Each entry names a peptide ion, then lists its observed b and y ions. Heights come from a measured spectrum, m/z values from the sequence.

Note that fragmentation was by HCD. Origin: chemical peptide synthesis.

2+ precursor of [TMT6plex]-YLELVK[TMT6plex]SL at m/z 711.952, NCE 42
393.2336  75.0 b1+
506.3176  34.0 b2+
576.3918  42.0 y3+
602.8889  14.0 b6++
635.3602  100.0 b3+
646.4049  4.0 b7++
675.4603  26.0 y4+
748.4443  63.0 b4+
788.5443  18.0 y5+
847.5127  31.0 b5+
917.5869  15.0 y6+
1030.6710  11.0 y7+

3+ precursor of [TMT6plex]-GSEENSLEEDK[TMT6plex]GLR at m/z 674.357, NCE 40
175.1190  85.0 y1+
287.1917  15.0 b1+
288.2030  6.0 y2+
345.2245  15.0 y3+
351.7448  100.0 y4++
374.2237  17.0 b2+
409.2583  19.0 y5++
473.7796  16.0 y6++
503.2663  46.0 b3+
538.3009  5.0 y7++
594.8429  5.0 y8++
632.3089  52.0 b4+
638.3589  8.0 y9++
695.3804  10.0 y10++
702.4824  27.0 y4+
746.3518  47.0 b5+
759.9017  7.0 y11++
817.5093  8.0 y5+
824.4230  4.0 y12++
833.3839  52.0 b6+
838.9226  5.0 b11++
867.4333  14.0 b12++
867.9390  17.0 y13++
923.9753  29.0 b13++
946.4679  18.0 b7+
1188.6786  7.0 y8+
1204.5531  10.0 b9+
1275.7106  7.0 y9+
1319.5801  27.0 b10+
1389.7535  5.0 y10+
1518.7961  2.0 y11+

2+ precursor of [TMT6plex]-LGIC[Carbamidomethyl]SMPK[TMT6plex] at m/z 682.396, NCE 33
343.2543  38.0 b1+
376.2757  16.0 y1+
400.2757  23.0 b2+
473.3285  100.0 y2+
513.3598  28.0 b3+
604.3690  11.0 y3+
673.3904  44.0 b4+
691.4010  21.0 y4+
760.4225  24.0 b5+
851.4316  35.0 y5+
891.4630  38.0 b6+
964.5157  4.0 y6+
1021.5372  34.0 y7+

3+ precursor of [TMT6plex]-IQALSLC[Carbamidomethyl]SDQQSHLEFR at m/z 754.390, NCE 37
175.1190  31.0 y1+
322.1874  61.0 y2+
343.2543  29.0 b1+
351.1901  13.0 y5++
394.7061  6.0 y6++
451.2299  29.0 y3+
471.3128  43.0 b2+
542.3500  86.0 b3+
564.3140  35.0 y4+
580.2782  2.0 y9++
623.7942  3.0 y10++
655.4340  71.0 b4+
701.3729  32.0 y5+
703.8095  3.0 y11++
742.4661  100.0 b5+
760.3516  1.0 y12++
788.4050  54.0 y6+
849.4276  3.0 b13++
855.5501  31.0 b6+
905.9696  2.0 b14++
916.4636  26.0 y7+
970.4909  2.0 b15++
1015.5807  13.0 b7+
1044.5221  22.0 y8+
1102.6128  3.0 b8+
1159.5491  12.0 y9+
1217.6398  16.0 b9+
1246.5811  21.0 y10+
1345.6984  4.0 b10+
1406.6117  14.0 y11+
1473.7568  2.0 b11+
1519.6958  2.0 y12+
1560.7889  2.0 b12+
1606.7278  3.0 y13+

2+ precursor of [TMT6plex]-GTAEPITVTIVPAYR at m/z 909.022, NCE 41
175.1190  53.0 y1+
287.1917  26.0 b1+
338.1823  6.0 y2+
388.2393  37.0 b2+
459.2765  44.0 b3+
506.2722  28.0 y4+
588.3190  100.0 b4+
605.3406  11.0 y5+
685.3718  15.0 b5+
718.4246  9.0 y6+
798.4559  28.0 b6+
819.4723  11.0 y7+
899.5035  17.0 b7+
918.5407  7.0 y8+
998.5720  8.0 b8+
1019.5884  8.0 y9+
1099.6196  11.0 b9+
1132.6725  5.0 y10+
1212.7037  5.0 b10+
1229.7252  41.0 y11+
1642.9253  5.0 b14+

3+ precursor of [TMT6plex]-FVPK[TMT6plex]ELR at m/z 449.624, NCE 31
175.1190  26.0 y1+
288.2030  69.0 y2+
377.2386  7.0 b1+
436.2818  8.0 y5++
465.8125  15.0 b4++
476.3070  10.0 b2+
485.8160  5.0 y6++
530.3338  100.0 b5++
586.8758  18.0 b6++
871.5563  2.0 y5+

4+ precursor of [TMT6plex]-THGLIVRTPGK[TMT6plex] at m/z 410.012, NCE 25
234.6420  32.0 b2++
263.1528  34.0 b3++
265.6786  4.0 y3++
319.6948  19.0 b4++
331.2179  5.0 b1+
333.8886  4.0 y7+++
336.2168  2.0 b7+++
369.8994  2.0 b8+++
376.2368  5.0 b5++
376.2757  2.0 y1+
394.2530  6.0 y5++
433.2972  4.0 y2+
436.2767  2.0 y10+++
443.7872  53.0 y6++
468.2768  12.0 b2+
500.3293  100.0 y7++
525.2983  20.0 b3+
530.3500  7.0 y3+
556.8713  27.0 y8++
585.3820  48.0 y9++
631.3976  3.0 y4+
638.3823  7.0 b4+

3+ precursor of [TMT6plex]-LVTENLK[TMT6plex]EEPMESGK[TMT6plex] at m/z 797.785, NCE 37
343.2543  86.1 b1+
376.2757  19.4 y1+
433.2972  27.8 y2+
442.3227  47.2 b2+
520.3292  47.2 y3+
543.3704  16.7 b3+
628.9026  25.0 b7++
649.3718  22.2 y4+
672.4130  22.2 b4+
693.4238  27.8 b8++
746.9077  8.3 y9++
757.9451  41.7 b9++
780.4123  16.7 y5+
786.4559  27.8 b5+
803.4498  5.6 y10++
806.4716  8.3 b10++
860.4712  13.9 y11++
871.9918  5.6 b11++
877.4651  100.0 y6+
899.5400  13.9 b6+
924.9925  5.6 y12++
936.5131  11.1 b12++
975.5164  13.9 y13++
1006.5077  22.2 y7+
1025.0505  13.9 y14++
1135.5503  19.4 y8+
1385.8405  2.8 b8+
1514.8831  2.8 b9+

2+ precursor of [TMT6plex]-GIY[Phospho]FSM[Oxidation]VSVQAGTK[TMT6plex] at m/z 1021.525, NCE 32
287.1917  31.0 b1+
376.2757  100.0 y1+
400.2757  36.0 b2+
477.3234  17.0 y2+
534.3448  54.0 y3+
605.3820  57.0 y4+
643.3054  20.0 b3+
733.4406  45.0 y5+
790.3738  15.0 b4+
832.5090  20.0 y6+
877.4058  8.0 b5+
919.5410  49.0 y7+
1018.6094  20.0 y8+
1024.4413  9.0 b6+
1123.5096  16.0 b7+
1252.6769  5.0 y10+
1399.7452  7.0 y11+

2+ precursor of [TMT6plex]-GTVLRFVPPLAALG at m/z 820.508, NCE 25
189.1234  4.0 y2+
260.1605  1.0 y3+
331.1976  1.0 y4+
487.3078  1.0 b3+
501.8185  1.0 b7++
541.3344  2.0 y6+
550.3449  4.0 b8++
598.8713  1.0 b9++
638.3872  29.0 y7+
655.4133  11.0 b10++
690.9319  28.0 b11++
726.4504  86.0 b12++
756.4929  1.0 b5+
782.9925  100.0 b13++
903.5613  1.0 b6+
1002.6298  21.0 b7+
1309.8193  2.0 b10+
1380.8564  2.0 b11+
1451.8936  2.0 b12+

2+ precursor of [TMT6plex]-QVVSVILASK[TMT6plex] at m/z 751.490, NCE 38
358.2288  100.0 b1+
376.2757  32.0 y1+
457.2972  77.0 b2+
463.3078  47.0 y2+
534.3448  49.0 y3+
556.3656  53.0 b3+
643.3976  43.0 b4+
647.4290  47.0 y4+
742.4661  54.0 b5+
760.5130  41.0 y5+
855.5501  38.0 b6+
859.5814  12.0 y6+
946.6135  33.0 y7+
968.6342  21.0 b7+
1039.6713  10.0 b8+
1045.6819  23.0 y8+
1126.7034  4.0 b9+
1144.7502  18.0 y9+

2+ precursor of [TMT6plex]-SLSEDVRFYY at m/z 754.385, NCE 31
317.2022  6.0 b1+
345.1445  3.0 y2+
430.2863  4.0 b2+
508.7823  11.0 b7++
517.3184  3.0 b3+
582.3165  3.0 b8++
646.3609  6.0 b4+
648.3140  2.0 y4+
663.8482  9.0 b9++
747.3824  100.0 y5+
761.3879  99.0 b5+
860.4563  5.0 b6+
862.4094  3.0 y6+
991.4520  1.0 y7+
1078.4840  6.0 y8+
1191.5681  5.0 y9+

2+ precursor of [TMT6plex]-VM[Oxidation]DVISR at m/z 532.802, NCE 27
175.1190  33.0 y1+
262.1510  3.0 y2+
329.2386  10.0 b1+
375.2350  3.0 y3+
474.3035  100.0 y4+
476.2740  3.0 b2+
591.3010  62.0 b3+
690.3694  8.0 b4+
736.3658  5.0 y6+
803.4534  12.0 b5+
890.4855  11.0 b6+